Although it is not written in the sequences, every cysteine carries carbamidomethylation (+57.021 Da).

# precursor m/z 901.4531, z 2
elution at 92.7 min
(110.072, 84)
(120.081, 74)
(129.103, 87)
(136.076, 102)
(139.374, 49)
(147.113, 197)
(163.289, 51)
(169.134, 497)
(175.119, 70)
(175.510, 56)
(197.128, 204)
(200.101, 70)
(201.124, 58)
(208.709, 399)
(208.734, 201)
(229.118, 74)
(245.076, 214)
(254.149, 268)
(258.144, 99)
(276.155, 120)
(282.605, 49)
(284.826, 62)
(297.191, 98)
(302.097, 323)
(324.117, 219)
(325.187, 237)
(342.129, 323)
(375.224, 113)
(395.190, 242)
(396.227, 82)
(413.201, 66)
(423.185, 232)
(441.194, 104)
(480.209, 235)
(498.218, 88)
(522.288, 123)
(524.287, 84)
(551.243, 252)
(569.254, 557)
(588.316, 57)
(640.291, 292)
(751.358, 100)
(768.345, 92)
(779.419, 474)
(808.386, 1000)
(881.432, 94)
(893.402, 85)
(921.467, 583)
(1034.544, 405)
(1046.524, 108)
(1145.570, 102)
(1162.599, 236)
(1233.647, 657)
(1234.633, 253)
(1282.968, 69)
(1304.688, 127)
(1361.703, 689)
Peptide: EDPVGAAQLLGNDFVEK (confident)
Monoisotopic mass: 1800.8894 Da; Intensity explained: 79%; Bonds covered: 14 of 16; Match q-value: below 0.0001; Order not shown by the fragments: E1-D2, N12-D13
Fragment matches:
Imm-F: 120.081
y_1-H2O: 129.103
y_1: 147.113
int PV-CO: 169.134
int PV: 197.128
int AQ: 200.101
int VE-CO: 201.124
int VE: 229.118
b_2: 245.076
int PVG: 254.149
y_2-H2O: 258.144
y_2: 276.155
b_3-H2O: 324.117
int PVGA: 325.187
b_3: 342.129
y_3: 375.224
a_4: 413.201
b_4-H2O: 423.185
b_4: 441.194
b_5-H2O: 480.209
b_5: 498.218
y_4: 522.288
b_6-H2O: 551.243
b_6: 569.254
b_7: 640.291
y_6: 751.358
b_8: 768.345
y_15++: 779.419
y_7: 808.386
b_9: 881.432
y_8: 921.467
y_9: 1034.544
y_10-NH3: 1145.570
y_10: 1162.599
y_11: 1233.647
y_12: 1304.688
y_13: 1361.703

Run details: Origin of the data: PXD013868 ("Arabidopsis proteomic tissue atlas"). In terms of species, the sample is from Arabidopsis thaliana. Proteins were cut into peptides with trypsin. Instrument used: Q Exactive HF. Fragmentation used: HCD.